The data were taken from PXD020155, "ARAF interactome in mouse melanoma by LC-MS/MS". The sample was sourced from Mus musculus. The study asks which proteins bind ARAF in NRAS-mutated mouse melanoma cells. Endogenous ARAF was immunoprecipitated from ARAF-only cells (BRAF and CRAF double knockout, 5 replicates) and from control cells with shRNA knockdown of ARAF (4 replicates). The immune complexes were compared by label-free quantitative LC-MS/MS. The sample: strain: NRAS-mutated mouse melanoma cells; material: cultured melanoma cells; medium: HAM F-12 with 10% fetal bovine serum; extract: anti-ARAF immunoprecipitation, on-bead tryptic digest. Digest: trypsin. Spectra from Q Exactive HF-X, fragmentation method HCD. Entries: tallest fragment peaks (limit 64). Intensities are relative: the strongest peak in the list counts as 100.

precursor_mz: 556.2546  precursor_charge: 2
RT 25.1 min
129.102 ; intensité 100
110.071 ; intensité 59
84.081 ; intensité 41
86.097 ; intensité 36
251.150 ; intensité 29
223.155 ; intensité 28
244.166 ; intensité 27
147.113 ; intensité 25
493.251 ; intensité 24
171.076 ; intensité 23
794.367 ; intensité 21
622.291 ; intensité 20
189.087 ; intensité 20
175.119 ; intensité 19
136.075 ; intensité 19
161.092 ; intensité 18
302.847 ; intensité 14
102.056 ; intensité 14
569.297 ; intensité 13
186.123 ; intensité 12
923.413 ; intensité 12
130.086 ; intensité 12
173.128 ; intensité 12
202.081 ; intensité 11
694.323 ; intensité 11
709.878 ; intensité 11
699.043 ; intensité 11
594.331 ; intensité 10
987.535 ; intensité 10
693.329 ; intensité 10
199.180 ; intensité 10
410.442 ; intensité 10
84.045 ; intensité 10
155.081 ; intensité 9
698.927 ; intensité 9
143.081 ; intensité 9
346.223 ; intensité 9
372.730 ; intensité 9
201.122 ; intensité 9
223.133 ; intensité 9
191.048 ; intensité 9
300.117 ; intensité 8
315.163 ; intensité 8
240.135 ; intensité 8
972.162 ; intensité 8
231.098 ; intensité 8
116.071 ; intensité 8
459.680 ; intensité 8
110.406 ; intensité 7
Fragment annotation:
ion	m/z
y_1 +R	175.12
y_4 +NGF	493.25
y_5 +E	622.29
y_6 +A	693.33
y_7 +T	794.37
y_8 +E	923.41
b_2 +ST	189.09
b_2-H2O	171.08
b_3-H2O	300.12
a_2	161.09
imm(E-H2O)	84.05
imm(E)	102.06
ID: STETAENGFR (secure)
Modifications: none
Monoisotopic mass: 1110.4942 Da
Mass error: +0.4 ppm
Matched intensity: 24%
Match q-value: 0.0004
From protein: Axin-2 (Axin2, O88566)
Protein's organism: Mus musculus